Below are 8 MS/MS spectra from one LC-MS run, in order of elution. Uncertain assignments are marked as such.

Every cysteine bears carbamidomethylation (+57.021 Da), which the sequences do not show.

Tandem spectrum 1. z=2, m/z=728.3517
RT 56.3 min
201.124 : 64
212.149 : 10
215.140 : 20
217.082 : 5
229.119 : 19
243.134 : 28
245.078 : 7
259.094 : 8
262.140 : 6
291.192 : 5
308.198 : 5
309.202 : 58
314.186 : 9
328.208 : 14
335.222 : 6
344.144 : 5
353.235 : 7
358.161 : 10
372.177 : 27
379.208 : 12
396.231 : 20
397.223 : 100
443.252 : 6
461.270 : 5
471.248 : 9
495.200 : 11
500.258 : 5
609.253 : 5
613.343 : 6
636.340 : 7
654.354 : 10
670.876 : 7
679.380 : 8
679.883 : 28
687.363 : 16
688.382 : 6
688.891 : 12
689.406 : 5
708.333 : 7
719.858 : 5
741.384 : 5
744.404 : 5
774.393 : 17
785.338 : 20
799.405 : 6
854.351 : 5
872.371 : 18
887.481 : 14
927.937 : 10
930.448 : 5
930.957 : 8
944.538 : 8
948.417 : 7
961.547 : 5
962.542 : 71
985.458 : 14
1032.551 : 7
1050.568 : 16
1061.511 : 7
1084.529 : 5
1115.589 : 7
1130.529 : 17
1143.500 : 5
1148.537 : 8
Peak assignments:
mz,ion
215.140,a2
243.134,b2
335.222,y3
358.161,internal-EEV
372.177,b3
443.252,a4
461.270,y5-98
471.248,b4
687.363,y7-98
774.393,y8-98
785.338,y7
854.351,y8-18
872.371,y8
887.481,y9-98
985.458,y9
1084.529,y10
1115.589,y11-98
ID: IEEVLSPEGS[+79.9663]PSK[+4.0251]
Conf.: 0.95
Lower-ranked matches: -
Error: +3.1 ppm
Explained intensity: 25%
Protein's organism: Homo sapiens

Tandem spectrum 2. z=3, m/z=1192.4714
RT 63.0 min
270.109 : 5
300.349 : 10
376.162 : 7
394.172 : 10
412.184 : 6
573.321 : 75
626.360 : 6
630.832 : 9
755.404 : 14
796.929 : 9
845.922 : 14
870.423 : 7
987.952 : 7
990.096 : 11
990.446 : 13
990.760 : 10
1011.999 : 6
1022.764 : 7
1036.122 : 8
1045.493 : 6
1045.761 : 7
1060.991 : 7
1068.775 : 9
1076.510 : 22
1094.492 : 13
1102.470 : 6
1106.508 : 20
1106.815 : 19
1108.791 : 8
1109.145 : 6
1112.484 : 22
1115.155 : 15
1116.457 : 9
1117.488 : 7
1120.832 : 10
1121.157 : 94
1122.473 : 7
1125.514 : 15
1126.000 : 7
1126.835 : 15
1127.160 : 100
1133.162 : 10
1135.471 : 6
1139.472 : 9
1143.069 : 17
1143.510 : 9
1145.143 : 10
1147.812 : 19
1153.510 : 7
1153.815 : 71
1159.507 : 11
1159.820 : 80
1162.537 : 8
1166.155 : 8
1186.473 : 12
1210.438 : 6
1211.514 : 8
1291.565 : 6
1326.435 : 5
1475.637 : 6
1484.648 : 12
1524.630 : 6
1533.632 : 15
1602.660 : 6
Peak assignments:
mz,ion
412.184,b5-98
573.321,y10^2+
626.360,y6
630.832,y11^2+
755.404,y7
796.929,y14-98^2+
845.922,y14^2+
870.423,y8
1011.999,y18-98^2+
1060.991,y18^2+
1076.510,y19-98^2+
1125.514,y19^2+
1159.820,precursor-98^3+
1162.537,y21-98^2+
1186.473,precursor-18^3+
1326.435,b12
1484.648,y26-98^2+
1524.630,y26-18^2+
1533.632,y26^2+
ID: GPTSS[+79.9663]PCEEEGDEGEEDR[+6.0201]TS[+79.9663]DLR[+6.0201]DEASSVTR[+6.0201]
Conf.: 0.50
Lower-ranked matches: GPTSS[+79.9663]PCEEEGDEGEEDR[+6.0201]T[+79.9663]SDLR[+6.0201]DEASSVTR[+6.0201] (0.25); GPTS[+79.9663]SPCEEEGDEGEEDR[+6.0201]TS[+79.9663]DLR[+6.0201]DEASSVTR[+6.0201] (0.05)
The site of the modification is ambiguous.

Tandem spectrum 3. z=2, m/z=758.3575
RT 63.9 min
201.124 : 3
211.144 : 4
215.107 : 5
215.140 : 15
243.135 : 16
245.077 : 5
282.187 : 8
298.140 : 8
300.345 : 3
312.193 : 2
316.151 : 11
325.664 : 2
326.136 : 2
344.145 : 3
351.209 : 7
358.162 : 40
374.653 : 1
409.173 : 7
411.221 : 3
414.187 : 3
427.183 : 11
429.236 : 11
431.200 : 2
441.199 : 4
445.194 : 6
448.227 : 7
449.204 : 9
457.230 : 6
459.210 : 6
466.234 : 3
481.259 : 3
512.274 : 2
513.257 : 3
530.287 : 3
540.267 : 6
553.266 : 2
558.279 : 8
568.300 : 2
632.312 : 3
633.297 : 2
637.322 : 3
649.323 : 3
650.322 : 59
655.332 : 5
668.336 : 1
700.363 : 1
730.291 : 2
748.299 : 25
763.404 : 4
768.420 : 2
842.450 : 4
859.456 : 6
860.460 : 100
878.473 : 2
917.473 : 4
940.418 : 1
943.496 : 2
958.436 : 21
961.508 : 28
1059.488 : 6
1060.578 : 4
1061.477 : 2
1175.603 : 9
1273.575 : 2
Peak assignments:
mz,ion
201.124,internal-VT
211.144,internal-PI
215.140,a2
243.135,b2
245.077,internal-ED
282.187,y2
298.140,internal-DVT-18
312.193,internal-TPI
316.151,internal-DVT
325.664,y6-98^2+
326.136,internal-EDV-18
344.145,internal-EDV
351.209,y3-98
358.162,b3
374.653,y6^2+
429.236,a4
431.200,y7^2+
445.194,internal-EDVT
457.230,b4
466.234,y4-98
481.259,y9-98^2+
530.287,a5
540.267,b5-18
553.266,y5-98
558.279,b5
637.322,b6-18
650.322,y6-98
655.332,b6
730.291,y6-18
748.299,y6
763.404,y7-98
768.420,b7
860.460,y8-98
940.418,y8-18
958.436,y8
961.508,y9-98
1059.488,y9
1060.578,y10-98
1175.603,y11-98
1273.575,y11
ID: IEDVTPIPSDS[+79.9663]TR[+6.0201]
Conf.: 0.90
Lower-ranked matches: -
Error: +2.9 ppm
Explained intensity: 83%
Protein's organism: Homo sapiens

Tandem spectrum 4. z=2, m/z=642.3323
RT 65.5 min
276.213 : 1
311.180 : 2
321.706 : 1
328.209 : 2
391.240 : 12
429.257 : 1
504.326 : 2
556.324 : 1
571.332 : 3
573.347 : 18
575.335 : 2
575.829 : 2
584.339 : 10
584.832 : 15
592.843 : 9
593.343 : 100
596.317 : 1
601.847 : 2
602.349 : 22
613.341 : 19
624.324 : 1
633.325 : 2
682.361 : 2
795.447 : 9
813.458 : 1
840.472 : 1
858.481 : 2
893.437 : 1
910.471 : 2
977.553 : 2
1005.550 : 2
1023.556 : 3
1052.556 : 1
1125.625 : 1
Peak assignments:
mz,ion
276.213,b2
311.180,y2-17
328.209,y2
391.240,b3
429.257,y3
504.326,b4
573.347,b5-98
593.343,precursor-98^2+
596.317,y5-17
613.341,y5
633.325,precursor-18^2+
682.361,y6-98
795.447,y7-98
858.481,b8-98
893.437,y7
910.471,y8-98
1005.550,b9-98
1023.556,y9-98
ID: R[+6.0201]IDIS[+79.9663]PSTFR[+6.0201]
Conf.: 0.99
Lower-ranked matches: -
Error: +2.1 ppm
Explained intensity: 71%
Protein's organism: Homo sapiens

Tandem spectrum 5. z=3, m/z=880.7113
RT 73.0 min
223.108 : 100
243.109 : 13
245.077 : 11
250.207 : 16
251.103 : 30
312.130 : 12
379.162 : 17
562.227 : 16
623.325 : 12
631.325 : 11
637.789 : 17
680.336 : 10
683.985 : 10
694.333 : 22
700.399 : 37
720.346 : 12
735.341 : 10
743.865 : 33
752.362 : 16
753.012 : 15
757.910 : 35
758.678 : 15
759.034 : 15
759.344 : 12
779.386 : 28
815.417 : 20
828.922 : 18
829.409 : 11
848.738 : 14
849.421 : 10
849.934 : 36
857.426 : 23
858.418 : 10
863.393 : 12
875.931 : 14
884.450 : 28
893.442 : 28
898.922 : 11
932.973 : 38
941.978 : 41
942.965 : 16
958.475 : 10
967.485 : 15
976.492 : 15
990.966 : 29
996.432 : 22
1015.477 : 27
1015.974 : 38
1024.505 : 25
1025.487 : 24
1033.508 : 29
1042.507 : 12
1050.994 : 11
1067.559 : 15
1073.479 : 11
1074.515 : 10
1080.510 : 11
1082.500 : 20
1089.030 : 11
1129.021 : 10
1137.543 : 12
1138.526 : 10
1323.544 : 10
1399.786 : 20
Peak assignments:
mz,ion
223.108,a2
243.109,internal-QN
251.103,b2
379.162,b3
562.227,b5-98
631.325,y5
700.399,y12^2+
757.910,y13^2+
815.417,y14^2+
849.934,y15-98^2+
857.426,y7
898.922,y15^2+
941.978,y17-98^2+
990.966,y17^2+
1067.559,y9
1082.500,y19-98^2+
1399.786,y12
ID: SYQNS[+79.9663]PSS[+79.9663]DDGIR[+6.0201]PLPEYSTEK[+4.0251]
Conf.: 0.98
Lower-ranked matches: -
Error: +1.7 ppm
Explained intensity: 38%
Protein's organism: Homo sapiens

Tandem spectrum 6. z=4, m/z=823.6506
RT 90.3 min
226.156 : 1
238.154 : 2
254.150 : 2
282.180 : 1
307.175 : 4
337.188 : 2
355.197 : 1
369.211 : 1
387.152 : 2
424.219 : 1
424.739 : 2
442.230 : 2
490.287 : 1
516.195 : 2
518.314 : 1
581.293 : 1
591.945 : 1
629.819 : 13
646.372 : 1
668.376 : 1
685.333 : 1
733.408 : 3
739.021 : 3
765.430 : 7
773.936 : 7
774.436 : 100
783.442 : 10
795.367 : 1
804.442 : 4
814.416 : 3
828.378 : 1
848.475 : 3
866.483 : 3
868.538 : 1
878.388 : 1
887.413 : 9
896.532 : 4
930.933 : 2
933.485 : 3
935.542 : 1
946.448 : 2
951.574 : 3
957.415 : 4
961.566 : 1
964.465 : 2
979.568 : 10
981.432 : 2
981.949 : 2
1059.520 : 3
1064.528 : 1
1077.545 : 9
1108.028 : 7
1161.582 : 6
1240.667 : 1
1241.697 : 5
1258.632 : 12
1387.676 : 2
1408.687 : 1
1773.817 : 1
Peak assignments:
mz,ion
254.150,internal-PGV
355.197,internal-PGVT
369.211,internal-TIPG
387.152,internal-PSSD
442.230,internal-PGVTS
490.287,b9-98^2+
516.195,internal-PSSDE
518.314,y4
581.293,y10^2+
591.945,y16^3+
629.819,y11^2+
646.372,y5
668.376,b6-98
685.333,y12-18^2+
733.408,y6
739.021,y21^3+
765.430,b7-98
795.367,y14^2+
804.442,y7
866.483,b8-98
887.413,y16^2+
930.933,y17^2+
933.485,y8
946.448,b8-18
964.465,b8
979.568,b9-98
1064.528,y9
1077.545,b9
1108.028,y21^2+
1161.582,y10
1258.632,y11
1387.676,y12
1773.817,y16
ID: T[+79.9663]PPR[+6.0201]DLPTIPGVTSPSSDEPPMEASQSHLR[+6.0201]
Conf.: 0.95
Lower-ranked matches: -
Error: +1.6 ppm
Explained intensity: 42%
Protein's organism: Homo sapiens

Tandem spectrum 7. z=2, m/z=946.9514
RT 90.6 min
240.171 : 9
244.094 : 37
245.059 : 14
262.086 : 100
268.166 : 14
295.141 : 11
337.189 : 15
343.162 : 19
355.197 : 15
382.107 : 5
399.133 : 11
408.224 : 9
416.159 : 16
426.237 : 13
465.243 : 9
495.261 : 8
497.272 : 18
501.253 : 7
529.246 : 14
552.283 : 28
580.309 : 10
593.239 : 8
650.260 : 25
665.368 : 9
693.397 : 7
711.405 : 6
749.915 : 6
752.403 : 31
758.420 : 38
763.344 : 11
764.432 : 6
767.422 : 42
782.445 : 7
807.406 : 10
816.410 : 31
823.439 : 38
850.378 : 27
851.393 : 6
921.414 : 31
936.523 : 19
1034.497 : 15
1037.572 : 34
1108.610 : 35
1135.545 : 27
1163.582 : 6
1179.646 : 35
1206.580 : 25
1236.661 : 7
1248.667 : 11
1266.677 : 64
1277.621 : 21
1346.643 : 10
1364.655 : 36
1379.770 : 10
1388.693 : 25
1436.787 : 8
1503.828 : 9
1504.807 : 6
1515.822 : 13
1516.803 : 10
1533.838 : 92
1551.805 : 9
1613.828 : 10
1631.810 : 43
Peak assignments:
mz,ion
245.059,b2-17
262.086,b2
268.166,internal-PGL
295.141,b3-64
337.189,y3-98
355.197,internal-PGLS
399.133,b4-17
416.159,b4
426.237,internal-PGLSA
465.243,b5-64
495.261,y5-98
497.272,internal-PGLSAA
501.253,a5
529.246,b5
552.283,y6-98
593.239,y5
650.260,y6
665.368,y7-98
752.403,y8-98
763.344,y7
767.422,y17-98^2+
807.406,y17-18^2+
816.410,y17^2+
823.439,y9-98
850.378,y8
921.414,y9
936.523,y10-98
1034.497,y10
1037.572,y11-98
1108.610,y12-98
1135.545,y11
1179.646,y13-98
1206.580,y12
1236.661,b14-64
1266.677,y14-98
1277.621,y13
1346.643,y14-18
1364.655,y14
1379.770,y15-98
1436.787,y16-98
1533.838,y17-98
1631.810,y17
ID: NM[+15.9949]PGLSAATLASLGGTS[+79.9663]SR[+6.0201]
Conf.: 0.65
Lower-ranked matches: NM[+15.9949]PGLSAATLASLGGT[+79.9663]SSR[+6.0201] (0.20); NM[+15.9949]PGLSAATLASLGGTSS[+79.9663]R[+6.0201] (0.15)
The site of the modification is ambiguous.
Protein's organism: Homo sapiens

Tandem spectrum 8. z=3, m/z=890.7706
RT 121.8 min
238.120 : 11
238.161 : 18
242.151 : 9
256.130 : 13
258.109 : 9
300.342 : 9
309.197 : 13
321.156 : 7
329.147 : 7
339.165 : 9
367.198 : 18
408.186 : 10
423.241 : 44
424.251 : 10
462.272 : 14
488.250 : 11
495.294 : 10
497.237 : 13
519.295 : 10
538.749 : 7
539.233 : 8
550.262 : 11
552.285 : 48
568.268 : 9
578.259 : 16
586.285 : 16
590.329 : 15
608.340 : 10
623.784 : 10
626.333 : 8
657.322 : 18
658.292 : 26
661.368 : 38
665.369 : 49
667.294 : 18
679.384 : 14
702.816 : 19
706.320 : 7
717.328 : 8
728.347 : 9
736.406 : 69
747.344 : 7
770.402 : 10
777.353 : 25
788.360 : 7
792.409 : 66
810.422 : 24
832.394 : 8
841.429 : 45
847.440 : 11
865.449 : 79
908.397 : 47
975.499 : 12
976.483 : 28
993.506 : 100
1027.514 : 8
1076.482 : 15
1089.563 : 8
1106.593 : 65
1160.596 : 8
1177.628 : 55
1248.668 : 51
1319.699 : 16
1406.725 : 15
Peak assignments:
mz,ion
238.120,internal-PAS-18
238.161,y2
242.151,internal-LQ
256.130,internal-PAS
258.109,internal-QE
309.197,y3
329.147,internal-QEA
367.198,b4-98
423.241,y4
488.250,y9-18^2+
550.262,a5
552.285,y5
578.259,b5
608.340,b7-98
665.369,y6
679.384,b8-98
706.320,b7
736.406,y7
777.353,b8
810.422,b9-98
847.440,y8-18
865.449,y8
908.397,b9
975.499,y9-18
976.483,y9-17
993.506,y9
1076.482,b11
1089.563,y10-17
1106.593,y10
1160.596,y11-17
1177.628,y11
1248.668,y12
1319.699,y13
1406.725,y14
ID: PS[+79.9663]SLLGAAMPASTSAAALQEALENAGR[+6.0201]
Conf.: 0.50
Lower-ranked matches: PSS[+79.9663]LLGAAMPASTSAAALQEALENAGR[+6.0201] (0.50)
The site of the modification is ambiguous.
Protein's organism: Homo sapiens

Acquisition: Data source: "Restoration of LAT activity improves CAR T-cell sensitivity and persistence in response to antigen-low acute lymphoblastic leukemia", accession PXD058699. Source organism: Homo sapiens. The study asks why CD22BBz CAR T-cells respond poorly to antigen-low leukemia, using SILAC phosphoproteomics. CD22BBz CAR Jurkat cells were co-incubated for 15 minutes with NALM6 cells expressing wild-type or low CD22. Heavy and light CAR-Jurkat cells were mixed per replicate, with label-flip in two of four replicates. The sample: strain: Jurkat (CD22BBz CAR clone) co-incubated with NALM6; material: cells; time: 15 min co-incubation; extract: phosphopeptides (TiO2 and Fe-NTA enrichment); fraction: high pH fraction 6. The digesting enzyme was trypsin. Note that the data were acquired on Q Exactive HF-X with HCD fragmentation.